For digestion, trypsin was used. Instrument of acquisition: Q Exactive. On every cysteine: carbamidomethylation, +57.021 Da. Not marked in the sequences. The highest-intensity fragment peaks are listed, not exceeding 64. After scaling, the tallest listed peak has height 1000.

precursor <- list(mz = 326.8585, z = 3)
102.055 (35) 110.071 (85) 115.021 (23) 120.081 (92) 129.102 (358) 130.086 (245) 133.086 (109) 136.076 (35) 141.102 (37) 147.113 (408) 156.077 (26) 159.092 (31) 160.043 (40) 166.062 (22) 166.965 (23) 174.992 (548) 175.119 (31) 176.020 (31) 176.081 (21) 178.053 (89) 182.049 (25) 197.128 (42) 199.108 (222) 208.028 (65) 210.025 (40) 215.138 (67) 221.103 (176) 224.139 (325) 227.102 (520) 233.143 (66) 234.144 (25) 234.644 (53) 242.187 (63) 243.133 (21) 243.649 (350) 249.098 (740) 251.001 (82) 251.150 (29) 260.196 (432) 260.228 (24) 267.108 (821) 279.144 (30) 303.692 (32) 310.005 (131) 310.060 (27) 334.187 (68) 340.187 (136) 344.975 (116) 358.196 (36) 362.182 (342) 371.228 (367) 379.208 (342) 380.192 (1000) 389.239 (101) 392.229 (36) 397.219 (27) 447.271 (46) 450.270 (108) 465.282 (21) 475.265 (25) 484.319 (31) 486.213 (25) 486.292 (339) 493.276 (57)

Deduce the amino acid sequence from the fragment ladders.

Charge 3+ and m/z 326.8585 put the neutral mass of the precursor at 977.554 Da.

y ions in order from the C-terminus, measured from water plus a proton (19.018):
y1 147.113: +128.095 = K
y2 260.196: +113.083 = L/I
y3 389.239: +129.043 = E
y4 486.292: +97.053 = P
What remains between the final y ion and the whole peptide (MH+)? 492.27 = an unresolved gap

b series, reading in from the N-terminus, initial value a proton (1.007):
b2 267.108: +266.101 = a gap that may be E + H (this step gives no order)
b3 380.192: +113.084 = L/I
b4 493.276: +113.084 = L/I

These steps get as far as {266.101}LLPELK, leaving the gaps open. Any L could be I.

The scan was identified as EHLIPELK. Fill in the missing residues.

EH accounts for the 266.101 gap (calc. 266.102).
Its calculated mass is 977.555 Da, and the precursor gives 977.554.

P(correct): 0.99
Fragment assignments:
102.055 → a1
110.071 → imm. H
129.102 → y1-H2O
130.086 → y1-NH3
147.113 → y1
199.108 → PE-CO internal
215.138 → EL-CO internal
227.102 → PE internal
234.644 → y4-H2O++
242.187 → y2-H2O
243.133 → EL internal
243.649 → y4++
249.098 → b2-H2O
251.150 → HL internal
260.196 → y2
267.108 → b2
340.187 → IPE internal
362.182 → b3-H2O
371.228 → y3-H2O
380.192 → b3
389.239 → y3
465.282 → a4
475.265 → b4-H2O
486.292 → y4
493.276 → b4